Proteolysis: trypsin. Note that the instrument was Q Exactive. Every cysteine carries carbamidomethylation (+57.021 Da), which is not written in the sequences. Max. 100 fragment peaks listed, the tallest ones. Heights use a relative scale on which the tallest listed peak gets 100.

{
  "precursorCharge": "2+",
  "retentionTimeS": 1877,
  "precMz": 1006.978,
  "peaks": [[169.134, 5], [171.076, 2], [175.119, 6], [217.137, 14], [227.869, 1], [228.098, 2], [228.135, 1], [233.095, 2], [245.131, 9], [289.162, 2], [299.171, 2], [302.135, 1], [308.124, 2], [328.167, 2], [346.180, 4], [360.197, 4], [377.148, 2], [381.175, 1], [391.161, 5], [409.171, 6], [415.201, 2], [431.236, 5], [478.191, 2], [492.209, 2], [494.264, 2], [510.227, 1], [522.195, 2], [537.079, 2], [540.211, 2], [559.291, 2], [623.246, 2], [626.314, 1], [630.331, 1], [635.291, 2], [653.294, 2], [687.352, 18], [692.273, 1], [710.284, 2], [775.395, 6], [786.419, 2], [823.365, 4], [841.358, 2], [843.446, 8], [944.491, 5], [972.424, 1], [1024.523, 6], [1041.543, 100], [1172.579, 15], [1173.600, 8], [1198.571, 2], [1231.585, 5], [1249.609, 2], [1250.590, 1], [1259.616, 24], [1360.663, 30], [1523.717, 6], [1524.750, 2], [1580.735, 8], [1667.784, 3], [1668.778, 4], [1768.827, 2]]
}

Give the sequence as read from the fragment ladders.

The uncharged mass of the precursor at m/z 1006.978 (2+) is 2011.941 Da.

y series, C-terminal end first, starting from the mass of water plus a proton (19.018):
y1 175.119: +156.101 = R
y2 289.162: +114.043 = N
y3 360.197: +71.035 = A
y4 431.236: +71.039 = A
y5 559.291: +128.055 = Q
y6 630.331: +71.040 = A
y7 687.352: +57.021 = G
y8 786.419: +99.067 = V
y9 843.446: +57.027 = G
y10 944.491: +101.045 = T
y11 1041.543: +97.052 = P
y12 1172.579: +131.036 = M
y13 1259.616: +87.037 = S
y14 1360.663: +101.047 = T
y15 1523.717: +163.054 = Y
y16 1580.735: +57.018 = G
y17 1667.784: +87.049 = S
y18 1768.827: +101.043 = T
Difference between MH+ and the last y ion: 244.12 = a gap consistent with F + P, or L/I + M

Here is the b series, read from the N-terminus and starting from a proton (1.007):
b2 245.131: +244.124 = a gap consistent with F + P, or L/I + M
b3 346.180: +101.049 = T
b? 653.294: +307.114 = a gap consistent with C(+57.02) + F
b? 972.424: +319.130 = a gap of unknown composition

What the steps support is <244.124>TSGYTSMPTGVGAQAANR; they leave the rest open.

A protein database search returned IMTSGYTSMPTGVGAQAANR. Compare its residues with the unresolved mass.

- IM: calculated 244.125, observed 244.124
Peptide mass: 2011.946 Da (calculated).

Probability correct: 0.99
Annotated peaks:
y(1) 175.119
y(2) 289.162
y(3) 360.197
y(4) 431.236
y(5) 559.291
y(6) 630.331
y(7) 687.352
y(8) 786.419
y(9) 843.446
y(10) 944.491
y(11) 1041.543
y(12) 1172.579
y(13) 1259.616
y(14) 1360.663
y(15) 1523.717
y(16) 1580.735
y(17) 1667.784
y(18) 1768.827
b(2) 245.131
b(3) 346.180
b(6) 653.294
b(9) 972.424
y(11)-NH3 1024.523
b(3)-H2O 328.167
b(4)-H2O 415.201
b(6)-H2O 635.291
b(8)-H2O 823.365
a(2) 217.137
VGA internal 228.135
MT internal 233.095
SGY internal 308.124
MTSG internal 377.148
TSGY internal 409.171
y(17) 13C 1668.778